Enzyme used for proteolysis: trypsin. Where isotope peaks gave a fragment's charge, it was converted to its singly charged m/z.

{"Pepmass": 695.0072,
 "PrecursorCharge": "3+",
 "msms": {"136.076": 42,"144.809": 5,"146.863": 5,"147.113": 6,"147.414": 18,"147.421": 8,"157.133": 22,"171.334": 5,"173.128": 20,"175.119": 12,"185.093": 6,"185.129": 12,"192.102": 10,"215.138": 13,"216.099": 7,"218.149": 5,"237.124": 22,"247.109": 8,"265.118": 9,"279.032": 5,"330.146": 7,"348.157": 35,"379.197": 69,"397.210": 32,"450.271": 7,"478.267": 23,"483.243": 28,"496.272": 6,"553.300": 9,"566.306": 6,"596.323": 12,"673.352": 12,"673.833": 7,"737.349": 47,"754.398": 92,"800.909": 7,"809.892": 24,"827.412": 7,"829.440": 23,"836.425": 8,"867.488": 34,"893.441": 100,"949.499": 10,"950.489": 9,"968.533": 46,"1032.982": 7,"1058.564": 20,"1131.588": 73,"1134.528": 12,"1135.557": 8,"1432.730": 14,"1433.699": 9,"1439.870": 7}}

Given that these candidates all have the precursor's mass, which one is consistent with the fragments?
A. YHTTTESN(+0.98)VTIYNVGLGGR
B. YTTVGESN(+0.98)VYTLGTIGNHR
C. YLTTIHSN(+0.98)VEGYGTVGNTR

The answer is B, YTTVGESN(+0.98)VYTLGTIGNHR.

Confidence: 0.95
Fragment annotation: 136.076 (Y immonium); 175.119 (y1+); 215.138 (int TL); 237.124 (a2+); 247.109 (b2-H2O+); 265.118 (b2+); 348.157 (b3-H2O+); 483.243 (y4+); 566.306 (y10++); 596.323 (y5+); 673.352 (y12++); 754.398 (y7+); 809.892 (y15++); 867.488 (y8+); 968.533 (y9+); 1131.588 (y10+); 1432.730 (y13+)